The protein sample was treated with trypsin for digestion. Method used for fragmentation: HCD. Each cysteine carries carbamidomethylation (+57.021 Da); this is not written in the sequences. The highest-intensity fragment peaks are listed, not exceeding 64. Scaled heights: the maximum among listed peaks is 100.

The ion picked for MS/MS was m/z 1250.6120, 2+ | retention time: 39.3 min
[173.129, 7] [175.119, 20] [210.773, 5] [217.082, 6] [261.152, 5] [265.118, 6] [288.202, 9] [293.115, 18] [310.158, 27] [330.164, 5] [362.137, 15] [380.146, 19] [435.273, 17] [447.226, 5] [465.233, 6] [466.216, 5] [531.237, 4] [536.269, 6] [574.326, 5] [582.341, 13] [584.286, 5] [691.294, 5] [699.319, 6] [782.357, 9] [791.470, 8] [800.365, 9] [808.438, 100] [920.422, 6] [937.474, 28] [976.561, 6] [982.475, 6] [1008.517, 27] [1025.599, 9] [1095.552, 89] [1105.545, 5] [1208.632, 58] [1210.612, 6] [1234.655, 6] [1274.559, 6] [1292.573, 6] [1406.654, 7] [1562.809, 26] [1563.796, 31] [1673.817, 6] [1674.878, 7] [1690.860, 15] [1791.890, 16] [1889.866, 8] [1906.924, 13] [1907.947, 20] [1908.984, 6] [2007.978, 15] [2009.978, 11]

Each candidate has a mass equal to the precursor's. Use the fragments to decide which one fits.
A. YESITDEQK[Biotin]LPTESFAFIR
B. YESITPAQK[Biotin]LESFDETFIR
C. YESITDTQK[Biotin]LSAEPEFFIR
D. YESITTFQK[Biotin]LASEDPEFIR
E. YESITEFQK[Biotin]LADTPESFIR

C, namely YESITDTQK[Biotin]LSAEPEFFIR. Match counts for b and y ions: 8 for A, 7 for B, 18 for C, 8 for D and 7 for E.

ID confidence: highly likely, 90%
Labelled peaks:
175.12,y1
217.08,int. ES
265.12,a2
288.20,y2
293.12,b2
330.16,int. ESI
362.14,b3-H2O
380.15,b3
435.27,y3
582.34,y4
584.29,int. TQK[Biotin]
691.29,b6-H2O
782.36,b12 2+
808.44,y6
937.47,y7
1008.52,y8
1095.55,y9
1208.63,y10
1274.56,b9-H2O
1292.57,b9
1562.81,y11
1673.82,y12-NH3
1690.86,y12
1791.89,y13
1906.92,y14
2007.98,y15